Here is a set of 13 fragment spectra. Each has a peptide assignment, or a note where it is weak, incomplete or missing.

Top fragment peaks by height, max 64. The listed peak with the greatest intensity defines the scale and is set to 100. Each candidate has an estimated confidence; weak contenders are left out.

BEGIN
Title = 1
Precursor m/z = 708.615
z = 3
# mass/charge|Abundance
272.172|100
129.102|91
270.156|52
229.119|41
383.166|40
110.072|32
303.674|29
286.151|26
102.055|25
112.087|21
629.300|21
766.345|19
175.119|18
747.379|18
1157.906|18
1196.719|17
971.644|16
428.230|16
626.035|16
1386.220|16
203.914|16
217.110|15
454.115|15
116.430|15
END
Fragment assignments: no ion series assigned
Likeliest peptide: no reliable match
Observed mass: 2122.823 Da

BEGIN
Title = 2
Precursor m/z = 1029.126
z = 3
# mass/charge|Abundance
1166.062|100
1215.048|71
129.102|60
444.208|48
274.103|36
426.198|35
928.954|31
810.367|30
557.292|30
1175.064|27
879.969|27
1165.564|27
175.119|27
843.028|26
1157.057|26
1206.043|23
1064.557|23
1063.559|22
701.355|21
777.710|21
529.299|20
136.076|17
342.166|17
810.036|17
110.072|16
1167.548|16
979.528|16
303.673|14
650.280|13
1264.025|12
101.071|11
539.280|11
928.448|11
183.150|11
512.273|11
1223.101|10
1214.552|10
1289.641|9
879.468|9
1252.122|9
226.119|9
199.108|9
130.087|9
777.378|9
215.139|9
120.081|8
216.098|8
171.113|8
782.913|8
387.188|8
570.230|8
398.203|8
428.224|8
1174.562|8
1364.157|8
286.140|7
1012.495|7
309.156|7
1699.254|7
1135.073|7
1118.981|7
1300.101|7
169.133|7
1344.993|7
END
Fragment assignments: no ion series assigned
Likeliest peptide: no confident match
Observed mass: 3084.356 Da

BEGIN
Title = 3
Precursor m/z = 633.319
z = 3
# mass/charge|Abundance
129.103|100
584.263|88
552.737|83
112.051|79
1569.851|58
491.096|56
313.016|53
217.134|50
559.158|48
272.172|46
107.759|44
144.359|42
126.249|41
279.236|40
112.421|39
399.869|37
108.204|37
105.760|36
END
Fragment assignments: no ion series assigned
Likeliest peptide: no reliable match
Observed mass: 1896.935 Da

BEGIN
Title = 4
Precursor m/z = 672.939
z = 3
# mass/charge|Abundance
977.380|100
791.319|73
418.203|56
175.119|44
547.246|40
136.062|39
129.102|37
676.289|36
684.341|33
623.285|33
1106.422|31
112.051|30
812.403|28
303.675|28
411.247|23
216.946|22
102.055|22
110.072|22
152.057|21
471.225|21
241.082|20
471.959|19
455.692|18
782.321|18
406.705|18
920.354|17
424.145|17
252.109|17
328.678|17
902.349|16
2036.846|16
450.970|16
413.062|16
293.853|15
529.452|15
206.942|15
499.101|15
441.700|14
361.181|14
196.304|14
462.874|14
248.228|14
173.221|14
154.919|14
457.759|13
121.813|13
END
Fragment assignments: no ion series assigned
Likeliest peptide: unidentified
Observed mass: 2015.795 Da

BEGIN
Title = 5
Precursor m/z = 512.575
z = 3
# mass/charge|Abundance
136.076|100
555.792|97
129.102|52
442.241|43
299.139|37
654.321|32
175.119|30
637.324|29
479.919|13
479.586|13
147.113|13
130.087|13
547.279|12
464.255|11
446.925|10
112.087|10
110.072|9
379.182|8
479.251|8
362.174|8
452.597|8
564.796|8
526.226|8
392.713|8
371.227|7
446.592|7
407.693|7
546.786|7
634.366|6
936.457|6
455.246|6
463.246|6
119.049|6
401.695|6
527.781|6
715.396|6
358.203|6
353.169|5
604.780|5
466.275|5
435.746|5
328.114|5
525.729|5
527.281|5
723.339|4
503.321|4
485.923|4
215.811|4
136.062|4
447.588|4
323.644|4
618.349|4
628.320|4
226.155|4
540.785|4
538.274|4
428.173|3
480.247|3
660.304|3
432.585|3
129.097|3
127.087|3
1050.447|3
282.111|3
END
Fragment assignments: no ion series assigned
Likeliest peptide: not identified
Observed mass: 1534.703 Da

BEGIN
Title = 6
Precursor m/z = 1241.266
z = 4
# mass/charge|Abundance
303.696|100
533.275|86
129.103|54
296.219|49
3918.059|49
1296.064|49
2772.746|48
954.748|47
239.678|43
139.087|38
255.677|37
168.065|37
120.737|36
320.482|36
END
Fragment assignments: no ion series assigned
Likeliest peptide: unknown
Observed mass: 4961.035 Da

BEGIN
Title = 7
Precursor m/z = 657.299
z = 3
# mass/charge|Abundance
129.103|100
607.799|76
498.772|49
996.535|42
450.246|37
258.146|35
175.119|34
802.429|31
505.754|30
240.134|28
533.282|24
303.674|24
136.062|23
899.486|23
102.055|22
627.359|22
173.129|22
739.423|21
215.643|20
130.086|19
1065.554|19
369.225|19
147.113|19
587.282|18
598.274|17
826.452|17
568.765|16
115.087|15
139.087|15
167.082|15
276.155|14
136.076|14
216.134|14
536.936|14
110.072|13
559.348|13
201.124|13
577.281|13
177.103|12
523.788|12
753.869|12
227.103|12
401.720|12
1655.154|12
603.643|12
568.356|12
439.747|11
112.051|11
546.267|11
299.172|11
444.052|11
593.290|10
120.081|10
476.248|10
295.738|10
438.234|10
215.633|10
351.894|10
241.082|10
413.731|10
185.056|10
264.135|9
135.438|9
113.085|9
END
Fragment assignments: 102.055 [imm E], 129.103 [y1-H2O], 130.086 [y1-NH3], 147.113 [y1], 173.129 [a2], 201.124 [b2], 258.146 [y2-H2O], 276.155 [y2], 401.720 [y7(2+)], 450.246 [y8(2+)], 498.772 [y9(2+)], 533.282 [y10-H3PO4(2+)], 577.281 [y5], 802.429 [y7], 899.486 [y8], 996.535 [y9], 1065.554 [y10-H3PO4]
Likeliest peptide: LSM(ox)EDSKS(ph)PPPKATEEK
Certainty: near certain
Observed mass: 1968.875 Da

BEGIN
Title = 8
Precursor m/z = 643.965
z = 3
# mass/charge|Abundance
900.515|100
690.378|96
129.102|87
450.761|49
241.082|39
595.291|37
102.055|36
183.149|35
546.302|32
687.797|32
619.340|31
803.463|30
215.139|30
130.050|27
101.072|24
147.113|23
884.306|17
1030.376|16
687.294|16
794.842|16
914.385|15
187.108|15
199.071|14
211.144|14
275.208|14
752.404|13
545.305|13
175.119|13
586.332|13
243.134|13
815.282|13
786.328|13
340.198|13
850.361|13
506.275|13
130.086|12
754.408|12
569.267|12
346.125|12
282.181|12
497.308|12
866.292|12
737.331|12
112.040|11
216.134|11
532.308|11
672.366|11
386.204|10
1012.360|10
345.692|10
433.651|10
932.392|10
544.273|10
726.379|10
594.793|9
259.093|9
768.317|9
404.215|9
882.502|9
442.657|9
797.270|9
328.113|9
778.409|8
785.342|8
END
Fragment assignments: 101.072 [imm Q], 102.055 [a1], 129.102 [y1-H2O], 130.050 [b1], 130.086 [y1-NH3], 147.113 [y1], 183.149 [internal PL-CO], 211.144 [internal PL], 216.134 [internal KS], 241.082 [b2-H2O], 259.093 [b2], 282.181 [internal PLA], 328.113 [b3-H2O], 345.692 [y6(2+)], 346.125 [b3], 386.204 [y3-H2O], 404.215 [y3], 442.657 [b8-H2O(2+)], 450.761 [y8(2+)], 497.308 [internal PLASK], 506.275 [y9-NH3(2+)], 532.308 [y4], 619.340 [y5], 672.366 [y6-H2O], 690.378 [y6], 797.270 [b7-H2O], 803.463 [y7], 815.282 [b7], 882.502 [y8-H2O], 884.306 [b8-H2O], 900.515 [y8], 932.392 [b9-H3PO4], 1012.360 [b9-H2O], 1030.376 [b9]
Likeliest peptide: (ac)-SESSS(ph)KSSQPLASKQEK
Certainty: long shot
Not ruled out: (ac)-SESSSKS(ph)SQPLASKQEK - long shot; (ac)-SESS(ph)SKSSQPLASKQEK - long shot; (ac)-SESSSKSS(ph)QPLASKQEK - long shot
These differ only in where the modification sits.
Observed mass: 1928.873 Da

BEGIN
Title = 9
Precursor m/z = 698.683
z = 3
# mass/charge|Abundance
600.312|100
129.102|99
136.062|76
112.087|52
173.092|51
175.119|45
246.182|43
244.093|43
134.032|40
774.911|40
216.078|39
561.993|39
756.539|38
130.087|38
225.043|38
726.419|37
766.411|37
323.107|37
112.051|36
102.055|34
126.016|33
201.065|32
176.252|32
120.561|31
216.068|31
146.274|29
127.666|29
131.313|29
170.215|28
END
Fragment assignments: no ion series assigned
Likeliest peptide: unknown
Observed mass: 2093.027 Da

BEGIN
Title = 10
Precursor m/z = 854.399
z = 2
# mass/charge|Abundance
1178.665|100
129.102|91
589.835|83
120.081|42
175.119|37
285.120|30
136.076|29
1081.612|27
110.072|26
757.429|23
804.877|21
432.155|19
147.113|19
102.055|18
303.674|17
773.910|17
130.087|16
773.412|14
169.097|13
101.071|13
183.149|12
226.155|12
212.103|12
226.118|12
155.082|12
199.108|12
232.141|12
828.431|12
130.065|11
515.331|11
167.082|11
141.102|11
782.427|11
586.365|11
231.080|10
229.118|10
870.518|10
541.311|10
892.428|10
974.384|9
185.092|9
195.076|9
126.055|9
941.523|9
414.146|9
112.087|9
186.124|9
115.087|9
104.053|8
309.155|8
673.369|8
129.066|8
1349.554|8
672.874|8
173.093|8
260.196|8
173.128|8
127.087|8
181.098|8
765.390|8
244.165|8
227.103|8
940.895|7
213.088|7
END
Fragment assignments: 104.053 [imm M], 112.087 [imm R-NH3], 175.119 [y1], 232.141 [y2], 285.120 [b3-H3PO4], 309.155 [internal PPN], 432.155 [b4-H3PO4], 515.331 [y5], 541.311 [y11(2+)], 586.365 [y6], 589.835 [y12(2+)], 757.429 [y8], 870.518 [y9], 1081.612 [y11], 1178.665 [y12]
Likeliest peptide: S(ph)NTM(ox)PPNLGNAGLLGR
Certainty: likely
Not ruled out: SNT(ph)M(ox)PPNLGNAGLLGR - long shot
These differ only in where the modification sits.
Observed mass: 1706.783 Da

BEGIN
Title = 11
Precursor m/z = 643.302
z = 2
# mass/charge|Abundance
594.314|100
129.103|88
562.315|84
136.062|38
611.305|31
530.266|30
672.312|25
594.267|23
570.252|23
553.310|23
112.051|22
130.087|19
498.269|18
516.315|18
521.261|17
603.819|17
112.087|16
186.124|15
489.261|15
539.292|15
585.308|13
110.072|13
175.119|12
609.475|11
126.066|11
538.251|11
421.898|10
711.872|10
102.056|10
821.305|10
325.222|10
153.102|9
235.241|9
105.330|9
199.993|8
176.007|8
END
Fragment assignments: no ion series assigned
Likeliest peptide: unassigned
Observed mass: 1284.589 Da

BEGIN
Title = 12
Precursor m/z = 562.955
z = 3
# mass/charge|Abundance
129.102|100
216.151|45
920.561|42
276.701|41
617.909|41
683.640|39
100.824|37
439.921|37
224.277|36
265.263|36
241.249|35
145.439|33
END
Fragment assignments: no ion series assigned
Likeliest peptide: no peptide assigned
Observed mass: 1685.843 Da

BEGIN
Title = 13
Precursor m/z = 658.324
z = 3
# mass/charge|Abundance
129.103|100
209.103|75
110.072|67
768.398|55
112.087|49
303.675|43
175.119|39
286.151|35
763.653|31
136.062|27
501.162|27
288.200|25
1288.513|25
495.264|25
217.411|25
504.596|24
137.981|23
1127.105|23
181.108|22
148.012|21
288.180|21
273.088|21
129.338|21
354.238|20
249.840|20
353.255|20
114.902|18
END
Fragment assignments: no ion series assigned
Likeliest peptide: unknown
Observed mass: 1971.950 Da

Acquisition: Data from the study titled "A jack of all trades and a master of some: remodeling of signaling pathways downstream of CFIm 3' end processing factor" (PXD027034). Sample organism: Homo sapiens. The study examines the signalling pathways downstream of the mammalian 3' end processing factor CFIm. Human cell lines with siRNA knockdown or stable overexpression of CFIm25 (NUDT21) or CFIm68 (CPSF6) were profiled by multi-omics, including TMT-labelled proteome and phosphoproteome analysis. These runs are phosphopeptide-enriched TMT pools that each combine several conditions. What were the spectra measured on? Q Exactive HF.